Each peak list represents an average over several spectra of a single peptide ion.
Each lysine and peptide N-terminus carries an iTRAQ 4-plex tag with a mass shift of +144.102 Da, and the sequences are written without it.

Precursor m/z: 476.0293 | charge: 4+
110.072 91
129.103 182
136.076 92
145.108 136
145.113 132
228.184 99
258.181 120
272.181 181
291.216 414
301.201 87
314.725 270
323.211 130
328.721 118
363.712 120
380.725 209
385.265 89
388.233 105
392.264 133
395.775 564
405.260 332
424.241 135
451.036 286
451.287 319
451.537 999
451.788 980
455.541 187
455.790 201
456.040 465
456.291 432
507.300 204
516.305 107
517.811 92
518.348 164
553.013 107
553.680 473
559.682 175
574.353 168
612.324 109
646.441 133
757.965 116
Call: GS[Phospho]KILEDKINK
How sure: near certain
Modifications: phosphorylation on S2; Molecular formula: C70[13C]12H146N19[15N]4O25P; Monoisotopic mass: 1900.0882 Da; Intensity explained: 48%; Order not shown by the fragments: G1-I4, E6-D7
Peak identities:
110.072 91 n/a
129.103 182 n/a
136.076 92 n/a
145.108 136 cleaved tag
145.113 132 n/a
228.184 99 n/a
258.181 120 n/a
272.181 181 b3-H3PO4 2+
291.216 414 y1
301.201 87 n/a
314.725 270 n/a
323.211 130 n/a
328.721 118 b4-H3PO4 2+
363.712 120 n/a
380.725 209 n/a
385.265 89 b5-H3PO4 2+
388.233 105 y2-NH3
392.264 133 n/a
395.775 564 y4 2+
405.260 332 y2
424.241 135 n/a
451.036 286 n/a
451.287 319 n/a
451.537 999 precursor-H3PO4 4+
451.788 980 precursor-H3PO4 4+ isotope
455.541 187 n/a
455.790 201 n/a
456.040 465 n/a
456.291 432 n/a
507.300 204 b7-H3PO4 2+
516.305 107 n/a
517.811 92 y6 2+
518.348 164 y3
553.013 107 n/a
553.680 473 n/a
559.682 175 n/a
574.353 168 y7 2+
612.324 109 n/a
646.441 133 n/a
757.965 116 n/a

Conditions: The biological source of the sample is Plasmodium falciparum. Fragmentation | HCD.